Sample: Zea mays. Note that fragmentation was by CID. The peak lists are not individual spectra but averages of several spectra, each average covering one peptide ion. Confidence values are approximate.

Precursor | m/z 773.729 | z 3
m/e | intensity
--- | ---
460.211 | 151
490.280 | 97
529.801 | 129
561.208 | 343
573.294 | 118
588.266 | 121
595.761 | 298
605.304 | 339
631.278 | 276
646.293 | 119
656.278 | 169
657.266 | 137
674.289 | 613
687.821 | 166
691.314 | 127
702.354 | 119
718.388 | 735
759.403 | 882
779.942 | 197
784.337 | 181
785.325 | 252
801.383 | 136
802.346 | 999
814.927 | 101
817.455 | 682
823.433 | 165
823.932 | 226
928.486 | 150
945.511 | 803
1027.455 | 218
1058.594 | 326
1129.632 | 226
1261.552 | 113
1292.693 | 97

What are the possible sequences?
TSNEEIQPQYAIQVLDELTK [99%]

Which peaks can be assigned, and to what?
802.346 [b7], 759.403 [y13^2+], 945.511 [y8], 718.388 [y6], 817.455 [y7], 674.289 [b6], 561.208 [b5], 605.304 [y5], 1058.594 [y9], 785.325 [b7-NH3], 1129.632 [y10], 823.932 [y14^2+ 13C], 1027.455 [b9], 784.337 [b7-H2O], 656.278 [b6-H2O], 823.433 [y14^2+], 460.211 [internal PQYA], 928.486 [y8-NH3], 657.266 [b6-NH3], 529.801 [y9^2+], 646.293 [a6], 573.294 [internal PQYAI], 1261.552 [b11], 490.280 [y4], 1292.693 [y11]